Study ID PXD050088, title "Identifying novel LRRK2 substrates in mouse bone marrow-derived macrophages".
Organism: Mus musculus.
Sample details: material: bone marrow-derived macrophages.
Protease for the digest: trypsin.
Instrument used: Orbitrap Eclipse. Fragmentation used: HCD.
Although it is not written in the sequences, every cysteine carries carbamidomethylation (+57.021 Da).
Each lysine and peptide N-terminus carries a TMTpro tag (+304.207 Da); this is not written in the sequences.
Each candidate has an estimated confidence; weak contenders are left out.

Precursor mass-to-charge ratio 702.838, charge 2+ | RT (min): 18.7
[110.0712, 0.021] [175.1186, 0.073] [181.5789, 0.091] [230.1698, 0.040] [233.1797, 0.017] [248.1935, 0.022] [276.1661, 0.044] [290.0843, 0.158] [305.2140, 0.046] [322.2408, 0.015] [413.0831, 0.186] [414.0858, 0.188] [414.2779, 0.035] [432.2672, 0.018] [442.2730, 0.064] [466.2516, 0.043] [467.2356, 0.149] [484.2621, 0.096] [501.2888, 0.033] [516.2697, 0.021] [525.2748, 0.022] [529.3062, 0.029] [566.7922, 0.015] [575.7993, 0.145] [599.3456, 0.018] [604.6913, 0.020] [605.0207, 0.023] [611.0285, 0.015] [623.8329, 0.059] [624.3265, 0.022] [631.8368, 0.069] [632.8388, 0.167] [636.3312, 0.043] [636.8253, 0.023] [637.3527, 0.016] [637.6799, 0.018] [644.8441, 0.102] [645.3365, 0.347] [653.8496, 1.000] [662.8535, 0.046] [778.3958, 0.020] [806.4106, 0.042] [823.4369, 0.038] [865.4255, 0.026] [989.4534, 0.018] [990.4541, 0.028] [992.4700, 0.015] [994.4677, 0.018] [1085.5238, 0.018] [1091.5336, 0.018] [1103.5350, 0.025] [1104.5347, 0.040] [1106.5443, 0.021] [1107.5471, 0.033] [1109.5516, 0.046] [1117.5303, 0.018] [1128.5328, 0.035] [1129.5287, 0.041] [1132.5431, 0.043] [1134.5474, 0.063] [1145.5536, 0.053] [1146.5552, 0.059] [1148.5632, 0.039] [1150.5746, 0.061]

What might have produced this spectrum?
1. HSYNS[Phospho]RTR (confidence 98%)

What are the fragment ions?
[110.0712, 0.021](immonium H) [175.1186, 0.073](y1) [181.5789, 0.091](n/a) [230.1698, 0.040](n/a) [233.1797, 0.017](n/a) [248.1935, 0.022](n/a) [276.1661, 0.044](y2) [290.0843, 0.158](n/a) [305.2140, 0.046](cleaved tag) [322.2408, 0.015](n/a) [413.0831, 0.186](n/a) [414.0858, 0.188](n/a) [414.2779, 0.035](a1) [432.2672, 0.018](y3) [442.2730, 0.064](b1) [466.2516, 0.043](n/a) [467.2356, 0.149](n/a) [484.2621, 0.096](n/a) [501.2888, 0.033](y4-H3PO4) [516.2697, 0.021](b6-H3PO4^2) [525.2748, 0.022](n/a) [529.3062, 0.029](b2) [566.7922, 0.015](b7-H3PO4^2) [575.7993, 0.145](n/a) [599.3456, 0.018](n/a) [604.6913, 0.020](n/a) [605.0207, 0.023](n/a) [611.0285, 0.015](n/a) [623.8329, 0.059](n/a) [624.3265, 0.022](n/a) [631.8368, 0.069](n/a) [632.8388, 0.167](n/a) [636.3312, 0.043](n/a) [636.8253, 0.023](n/a) [637.3527, 0.016](n/a) [637.6799, 0.018](n/a) [644.8441, 0.102](n/a) [645.3365, 0.347](n/a) [653.8496, 1.000](p-H3PO4^2) [662.8535, 0.046](n/a) [778.3958, 0.020](y6-H3PO4) [806.4106, 0.042](b4) [823.4369, 0.038](n/a) [865.4255, 0.026](y7-H3PO4) [989.4534, 0.018](n/a) [990.4541, 0.028](n/a) [992.4700, 0.015](n/a) [994.4677, 0.018](n/a) [1085.5238, 0.018](n/a) [1091.5336, 0.018](n/a) [1103.5350, 0.025](n/a) [1104.5347, 0.040](n/a) [1106.5443, 0.021](n/a) [1107.5471, 0.033](n/a) [1109.5516, 0.046](n/a) [1117.5303, 0.018](n/a) [1128.5328, 0.035](n/a) [1129.5287, 0.041](n/a) [1132.5431, 0.043](n/a) [1134.5474, 0.063](n/a) [1145.5536, 0.053](n/a) [1146.5552, 0.059](n/a) [1148.5632, 0.039](n/a) [1150.5746, 0.061](n/a)

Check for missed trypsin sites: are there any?
1, located after R6.

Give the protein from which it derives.
Peptidyl-prolyl cis-trans isomerase G (Ppig, A2AR02), residues 555 to 562.

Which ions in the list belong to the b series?
b1, b2 and b4.